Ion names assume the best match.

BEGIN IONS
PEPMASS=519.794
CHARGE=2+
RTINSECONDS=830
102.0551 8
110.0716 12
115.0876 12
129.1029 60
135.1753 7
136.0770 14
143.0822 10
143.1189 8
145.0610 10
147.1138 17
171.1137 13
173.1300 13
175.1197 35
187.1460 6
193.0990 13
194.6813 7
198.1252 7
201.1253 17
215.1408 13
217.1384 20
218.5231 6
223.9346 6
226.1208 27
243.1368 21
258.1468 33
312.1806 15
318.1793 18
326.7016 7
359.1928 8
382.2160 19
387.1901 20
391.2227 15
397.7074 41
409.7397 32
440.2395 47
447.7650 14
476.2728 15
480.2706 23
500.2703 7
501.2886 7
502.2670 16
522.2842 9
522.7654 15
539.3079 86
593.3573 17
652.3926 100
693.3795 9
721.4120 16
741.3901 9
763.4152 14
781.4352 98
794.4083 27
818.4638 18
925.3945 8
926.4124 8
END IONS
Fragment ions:
| m/z | ion |
|---|---|
| 102.0551 | immonium E |
| 110.0716 | immonium H |
| 143.1189 | int. GL-CO |
| 145.0610 | b2 |
| 171.1137 | int. GL |
| 175.1197 | y1 |
| 215.1408 | int. LE-CO |
| 243.1368 | int. LE |
| 258.1468 | b3 |
| 312.1806 | y2 |
| 326.7016 | y5 2+ |
| 359.1928 | a4 |
| 382.2160 | y6-H2O 2+ |
| 387.1901 | b4 |
| 391.2227 | y6 2+ |
| 440.2395 | y3 |
| 447.7650 | y7 2+ |
| 476.2728 | y8 2+ |
| 500.2703 | b5 |
| 522.2842 | y4-NH3 |
| 539.3079 | y4 |
| 652.3926 | y5 |
| 781.4352 | y6 |
Interpretation: SGLELVQHR
Conf.: 0.99
Mods: none
Share of listed intensity explained: 54%
Backbone bonds with an ion: 8 of 8
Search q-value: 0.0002
Neutral mass: 1037.573 Da

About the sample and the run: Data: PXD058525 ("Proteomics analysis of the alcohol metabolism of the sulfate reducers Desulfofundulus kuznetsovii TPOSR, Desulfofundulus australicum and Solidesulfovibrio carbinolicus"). Mid-exponential cells pelleted, sonicated, reduced (DTT), urea-denatured, acrylamide-alkylated, protein aggregation capture on magnetic beads, on-bead trypsin digestion, C8 cleanup; label-free nLC-MS/MS on Orbitrap Exploris 480. The sample: material: cells; genotype: wild type; treatment: electron donor: ethanol; dose: 20 mM; medium: sulfate basal medium with cobalt and vitamin B12; time: mid-exponential phase. Proteins were cut into peptides with trypsin. Run on Orbitrap Exploris 480, fragmented with HCD.